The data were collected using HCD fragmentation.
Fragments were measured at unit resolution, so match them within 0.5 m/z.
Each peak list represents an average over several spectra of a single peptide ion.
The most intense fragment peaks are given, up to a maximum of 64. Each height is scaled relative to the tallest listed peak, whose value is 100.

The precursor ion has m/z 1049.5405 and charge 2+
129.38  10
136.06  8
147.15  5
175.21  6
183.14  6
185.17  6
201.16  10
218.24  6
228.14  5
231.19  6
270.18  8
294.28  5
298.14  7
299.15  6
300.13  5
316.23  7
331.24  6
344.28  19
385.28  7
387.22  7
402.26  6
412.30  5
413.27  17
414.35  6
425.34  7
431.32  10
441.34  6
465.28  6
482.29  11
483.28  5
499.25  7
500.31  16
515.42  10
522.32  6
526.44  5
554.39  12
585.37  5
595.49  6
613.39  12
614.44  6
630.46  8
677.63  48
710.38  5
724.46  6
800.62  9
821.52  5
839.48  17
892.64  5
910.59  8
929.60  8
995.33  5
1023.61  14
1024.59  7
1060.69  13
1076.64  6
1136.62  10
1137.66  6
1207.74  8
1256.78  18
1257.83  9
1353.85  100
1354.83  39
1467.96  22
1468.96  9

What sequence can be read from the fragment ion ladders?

With m/z 1049.5405 and charge 2+, the precursor has a neutral mass of 2097.066 Da.

The y ions, taken from the C-terminus, build up from water plus a proton (19.018):
y1 147.15: +128.13 = K/Q
y2 218.24: +71.09 = A
y3 331.24: +113.00 = L/I
y5 515.42: +184.18 = perhaps A + L/I, or P + S (order unknown)
y6 630.46: +115.04 = D
y8 800.62: +170.16 = perhaps A + V, or G + L/I (order unknown)
y9 929.60: +128.98 = E
y10 1060.69: +131.09 = M
y12 1256.78: +196.09 = perhaps P + V (order unknown)
y13 1353.85: +97.07 = P
y14 1467.96: +114.11 = N
Step from the final y ion to the whole peptide (MH+): 630.11 = a gap, not read here

Starting from a proton (1.007), the b series reads from the N-terminus:
b2 231.19: +230.18 = perhaps D + D, or E + T, or M + V (order unknown)
b3 344.28: +113.09 = L/I
b4 431.32: +87.04 = S

The complement of y 1467.96 lies 199.80 from b 431.32: perhaps A + E, or C + P, or L/I + S, or T + V (order unknown)

Putting the steps together: {230.18}LS{199.80}NP{196.09}ME{170.16}D{184.18}LA(K/Q). This is not a full sequence. Each L may be isoleucine.

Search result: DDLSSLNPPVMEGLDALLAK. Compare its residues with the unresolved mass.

The gap of 230.18 is DD, calculated 230.054.
The gap of 199.80 is SL, calculated 200.116.
The gap of 196.09 is PV, calculated 196.121.
The gap of 170.16 is GL, calculated 170.106.
The gap of 184.18 is AL, calculated 184.121.
The whole peptide comes to 2097.066 Da, against 2097.066 measured.

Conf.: high
Fragment assignments:
m/z 147.15: y(1)
m/z 201.16: y(2)-NH3
m/z 218.24: y(2)
m/z 231.19: b(2)
m/z 316.23: a(3)
m/z 331.24: y(3)
m/z 344.28: b(3)
m/z 413.27: b(4)-H2O
m/z 414.35: b(4)-H2O isotope
m/z 431.32: b(4)
m/z 500.31: b(5)-H2O
m/z 515.42: y(5)
m/z 613.39: b(6)-H2O
m/z 614.44: b(6)-H2O isotope
m/z 630.46: y(6)
m/z 677.63: y(13)++
m/z 800.62: y(8)
m/z 929.60: y(9)
m/z 1060.69: y(10)
m/z 1256.78: y(12)
m/z 1257.83: y(12) isotope
m/z 1353.85: y(13)
m/z 1354.83: y(13) isotope
m/z 1467.96: y(14)
m/z 1468.96: y(14) isotope